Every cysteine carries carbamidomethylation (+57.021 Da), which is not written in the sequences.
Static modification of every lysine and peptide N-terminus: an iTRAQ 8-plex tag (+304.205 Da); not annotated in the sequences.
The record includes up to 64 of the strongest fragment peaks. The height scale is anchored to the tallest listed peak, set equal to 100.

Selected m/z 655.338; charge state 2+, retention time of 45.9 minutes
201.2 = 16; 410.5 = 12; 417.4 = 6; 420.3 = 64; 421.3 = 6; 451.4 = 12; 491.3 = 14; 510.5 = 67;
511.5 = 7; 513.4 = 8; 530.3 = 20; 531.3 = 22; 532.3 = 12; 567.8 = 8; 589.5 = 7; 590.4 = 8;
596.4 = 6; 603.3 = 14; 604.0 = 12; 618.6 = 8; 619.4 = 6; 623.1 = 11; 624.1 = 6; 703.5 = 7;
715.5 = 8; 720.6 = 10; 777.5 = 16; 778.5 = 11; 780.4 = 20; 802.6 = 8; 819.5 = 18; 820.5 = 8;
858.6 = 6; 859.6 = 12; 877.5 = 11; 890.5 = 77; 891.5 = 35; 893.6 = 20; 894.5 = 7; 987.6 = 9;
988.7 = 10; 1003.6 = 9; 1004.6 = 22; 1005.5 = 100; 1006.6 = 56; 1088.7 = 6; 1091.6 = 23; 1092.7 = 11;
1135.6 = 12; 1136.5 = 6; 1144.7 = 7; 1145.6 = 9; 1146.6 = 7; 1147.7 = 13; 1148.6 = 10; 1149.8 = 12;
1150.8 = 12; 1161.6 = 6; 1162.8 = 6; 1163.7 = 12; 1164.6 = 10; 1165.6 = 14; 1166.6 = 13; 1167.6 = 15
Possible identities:
#1 DACELIER (confident)
Chemical formula: C47[13C]7H92N15[15N]O19S | Theoretical neutral mass: 1308.6651 Da | Matched intensity: 33% | Cleavages seen: 5 of 7 | Residues whose order the peaks leave open: C3-E4, I6-E7
Peaks accounted for: 417.4 = y3 | 530.3 = y4 | 819.5 = y6 | 410.5 = y6(2+) | 890.5 = y7 | 420.3 = b1 | 491.3 = b2 | 780.4 = b4 | 893.6 = b5 | 1135.6 = b7 | 513.4 = y4-NH3 | 988.7 = b6-H2O | 421.3 = b1 isotope | 820.5 = y6 isotope | 891.5 = y7 isotope | 894.5 = b5 isotope | 1136.5 = b7 isotope

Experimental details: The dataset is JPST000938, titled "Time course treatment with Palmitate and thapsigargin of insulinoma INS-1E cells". Sample from Rattus rattus. The sample: material: INS-1E insulinoma cells; strain: INS-1E. The protease here was trypsin. Spectra from LTQ Orbitrap Velos, fragmentation method CID. Fragments were measured at unit resolution, so match them within 0.5 m/z.